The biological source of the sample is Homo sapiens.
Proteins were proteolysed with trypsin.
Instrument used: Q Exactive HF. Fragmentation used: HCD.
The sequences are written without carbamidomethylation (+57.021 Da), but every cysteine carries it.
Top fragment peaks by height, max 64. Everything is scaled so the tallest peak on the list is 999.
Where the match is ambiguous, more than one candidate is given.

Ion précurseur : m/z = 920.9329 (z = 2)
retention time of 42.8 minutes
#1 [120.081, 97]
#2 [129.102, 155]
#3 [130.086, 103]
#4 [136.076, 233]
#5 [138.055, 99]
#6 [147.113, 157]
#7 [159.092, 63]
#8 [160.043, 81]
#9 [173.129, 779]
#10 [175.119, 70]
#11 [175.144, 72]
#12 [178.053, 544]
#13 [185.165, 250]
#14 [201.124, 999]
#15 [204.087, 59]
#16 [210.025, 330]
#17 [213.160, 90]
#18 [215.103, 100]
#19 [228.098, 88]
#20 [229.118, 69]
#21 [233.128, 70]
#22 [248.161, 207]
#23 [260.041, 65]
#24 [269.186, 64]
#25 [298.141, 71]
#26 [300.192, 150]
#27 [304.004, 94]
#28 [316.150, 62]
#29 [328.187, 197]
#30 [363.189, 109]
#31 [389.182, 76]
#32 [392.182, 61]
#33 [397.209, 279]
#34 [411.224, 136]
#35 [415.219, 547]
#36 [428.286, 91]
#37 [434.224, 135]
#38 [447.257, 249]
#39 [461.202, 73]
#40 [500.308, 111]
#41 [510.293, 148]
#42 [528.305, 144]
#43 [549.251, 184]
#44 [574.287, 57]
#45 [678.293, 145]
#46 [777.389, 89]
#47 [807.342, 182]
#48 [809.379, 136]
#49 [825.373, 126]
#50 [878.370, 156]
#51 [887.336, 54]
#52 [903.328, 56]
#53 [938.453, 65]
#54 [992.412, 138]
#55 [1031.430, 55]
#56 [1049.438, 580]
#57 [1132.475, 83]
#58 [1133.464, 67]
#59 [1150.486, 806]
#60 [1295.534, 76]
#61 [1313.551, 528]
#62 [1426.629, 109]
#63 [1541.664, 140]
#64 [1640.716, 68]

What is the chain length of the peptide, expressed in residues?
Number of residues: 17.

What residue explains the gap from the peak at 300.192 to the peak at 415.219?
The interval measures 115.027 and matches aspartate (D), residue mass 115.027.

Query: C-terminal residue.
K = lysine.

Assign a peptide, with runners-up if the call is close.
SIVDLYTGNAEEDADTK (confidence 99%)

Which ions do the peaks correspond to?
{"y1 +K": 147.113, "y2 +T": 248.161, "y3 +D": 363.189, "y4 +A": 434.224, "y5 +D": 549.251, "y6 +E": 678.293, "y7 +E": 807.342, "y8 +A": 878.370, "y9 +N": 992.412, "y10 +G": 1049.438, "y11 +T": 1150.486, "y12 +Y": 1313.551, "y13 +L": 1426.629, "y14 +D": 1541.664, "y15 +V": 1640.716, "b2 +SI": 201.124, "b3 +V": 300.192, "b4 +D": 415.219, "b5 +L": 528.305, "y1-H2O": 129.102, "y1-NH3": 130.086, "y10-H2O": 1031.430, "y11-H2O": 1132.475, "y11-NH3": 1133.464, "y12-H2O": 1295.534, "b4-H2O": 397.209, "b5-H2O": 510.293, "a2": 173.129, "a5": 500.308, "int IV-CO": 185.165, "int IV": 213.160, "int VD": 215.103, "int DL": 229.118, "int IVD": 328.187, "int DLY": 392.182, "Imm-Y": 136.076}

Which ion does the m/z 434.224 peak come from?
m/z 434.224 is labelled y4, which refers to the last 4 residues (ADTK), charge 1+.

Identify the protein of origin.
ERO1-like protein beta (ERO1B, Q86YB8), residues 324 to 340.

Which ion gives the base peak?
For m/z 201.124, the assignment is b2: the first 2 residues (SI), charge 1+.